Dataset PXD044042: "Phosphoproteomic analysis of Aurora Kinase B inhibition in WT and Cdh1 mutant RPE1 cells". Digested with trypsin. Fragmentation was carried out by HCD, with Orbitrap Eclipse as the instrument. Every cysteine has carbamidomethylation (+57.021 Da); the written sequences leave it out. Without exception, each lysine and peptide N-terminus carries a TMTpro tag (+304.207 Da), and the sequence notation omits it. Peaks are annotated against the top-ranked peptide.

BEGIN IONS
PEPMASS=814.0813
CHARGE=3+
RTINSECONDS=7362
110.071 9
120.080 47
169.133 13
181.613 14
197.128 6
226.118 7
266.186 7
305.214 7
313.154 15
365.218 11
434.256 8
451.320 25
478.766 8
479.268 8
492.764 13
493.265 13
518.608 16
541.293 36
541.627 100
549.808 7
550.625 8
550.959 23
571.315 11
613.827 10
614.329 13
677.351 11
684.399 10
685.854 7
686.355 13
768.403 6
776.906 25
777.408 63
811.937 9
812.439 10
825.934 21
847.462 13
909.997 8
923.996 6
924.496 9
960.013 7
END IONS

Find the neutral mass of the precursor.
Computed: 2439.222 Da. Method: (m/z − 1.00728) × 3.

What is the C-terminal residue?
That is phenylalanine (F).

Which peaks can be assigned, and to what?
y2 = 313.15; b1 = 434.26; b2 = 571.32; b3 = 684.40; b4 = 847.46; b5^2 = 492.76; b7^2 = 613.83; b9^2 = 685.85; y4-18 = 479.27; b11-98^2 = 776.91; internal PPVA = 365.22; imm(H) = 110.07; imm(F) = 120.08; intact tag = 305.21; b5^2 iso1 = 493.27; b7^2 iso1 = 614.33

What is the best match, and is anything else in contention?
EHLYHLESGLS[+79.9663]PPVAIFF, probability 98%